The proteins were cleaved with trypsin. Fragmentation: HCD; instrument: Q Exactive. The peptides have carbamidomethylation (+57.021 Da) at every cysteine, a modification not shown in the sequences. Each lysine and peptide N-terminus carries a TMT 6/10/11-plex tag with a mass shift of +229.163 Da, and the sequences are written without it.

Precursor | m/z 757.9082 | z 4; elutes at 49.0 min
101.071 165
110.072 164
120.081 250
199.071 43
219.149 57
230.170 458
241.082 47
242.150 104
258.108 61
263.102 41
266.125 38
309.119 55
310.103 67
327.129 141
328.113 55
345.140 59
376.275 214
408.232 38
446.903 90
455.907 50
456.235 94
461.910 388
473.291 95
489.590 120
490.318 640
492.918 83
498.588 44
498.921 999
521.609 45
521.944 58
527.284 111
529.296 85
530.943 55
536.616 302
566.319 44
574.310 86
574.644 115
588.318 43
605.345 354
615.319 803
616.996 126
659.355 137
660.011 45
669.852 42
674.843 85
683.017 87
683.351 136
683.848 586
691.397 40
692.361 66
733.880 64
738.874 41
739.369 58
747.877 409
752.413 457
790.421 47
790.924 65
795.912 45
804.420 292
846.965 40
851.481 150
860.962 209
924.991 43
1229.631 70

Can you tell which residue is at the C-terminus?
K, lysine.

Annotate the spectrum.
- immonium Q, 101.071
- immonium H, 110.072
- immonium F, 120.081
- whole tag, 230.170
- int. QL, 242.150
- int. QE, 258.108
- int. FD, 263.102
- int. HQ, 266.125
- int. QES-H2O, 327.129
- int. QES, 345.140
- y1, 376.275
- b5++, 408.232
- b10+++, 456.235
- y2-NH3, 473.291
- y2, 490.318
- b11+++, 498.921
- b7++, 529.296
- b12+++, 536.616
- b13+++, 574.310
- b13+++ 13C, 574.644
- y3-NH3, 588.318
- y3, 605.345
- b9++, 615.319
- b14+++, 616.996
- b4, 659.355
- b15+++, 660.011
- b10-H2O++, 674.843
- b10++, 683.848
- b11-H2O++, 738.874
- b11-NH3++, 739.369
- b11++, 747.877
- y4, 752.413
- b12-NH3++, 795.912
- b12++, 804.420
- y5, 851.481
- b13++, 860.962
- b14++, 924.991
- b9, 1229.631

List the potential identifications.
SNIDRLEGDHQLLQESLVFDNK, very strong, 99%

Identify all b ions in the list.
b4, b5, b7, b9, b10, b11, b12, b13, b14 and b15.

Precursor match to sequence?
The m/z calculates to 757.9081, so the error is +0.2 ppm.

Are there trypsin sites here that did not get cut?
Count: 1. Location: after R5.